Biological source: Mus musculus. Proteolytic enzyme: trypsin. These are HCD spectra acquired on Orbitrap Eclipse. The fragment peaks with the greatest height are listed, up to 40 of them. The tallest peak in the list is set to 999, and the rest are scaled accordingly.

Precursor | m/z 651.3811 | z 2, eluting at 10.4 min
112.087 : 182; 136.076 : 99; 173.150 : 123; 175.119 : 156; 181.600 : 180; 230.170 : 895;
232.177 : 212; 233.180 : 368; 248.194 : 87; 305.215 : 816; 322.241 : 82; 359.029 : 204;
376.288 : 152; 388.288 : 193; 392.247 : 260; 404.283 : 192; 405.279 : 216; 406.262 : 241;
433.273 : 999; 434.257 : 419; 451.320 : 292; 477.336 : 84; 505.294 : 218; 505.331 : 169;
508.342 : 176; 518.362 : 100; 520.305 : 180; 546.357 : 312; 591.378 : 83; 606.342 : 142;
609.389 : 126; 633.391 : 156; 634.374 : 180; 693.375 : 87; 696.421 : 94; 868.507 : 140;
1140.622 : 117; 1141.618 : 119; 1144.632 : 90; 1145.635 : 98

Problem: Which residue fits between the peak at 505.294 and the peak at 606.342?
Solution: A gap of 101.048 fits threonine (T), residue mass 101.048.

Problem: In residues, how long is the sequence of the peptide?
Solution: The peptide has 7 residues.

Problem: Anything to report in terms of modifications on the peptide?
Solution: Yes, list a TMTpro tag on the N-terminus and a TMTpro tag on K7.

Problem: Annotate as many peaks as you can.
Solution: 451.320 y1+ | 508.342 y2+ | 609.389 y3+ | 696.421 y4+ | 868.507 y6+ | 434.257 b1+ | 505.294 b2+ | 606.342 b3+ | 693.375 b4+ | 591.378 y3-H2O+ | 406.262 a1+ | 305.215 tag ion

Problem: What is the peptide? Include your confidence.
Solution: (+304.21)-EATSTGK(+304.21)
Match probability: 99%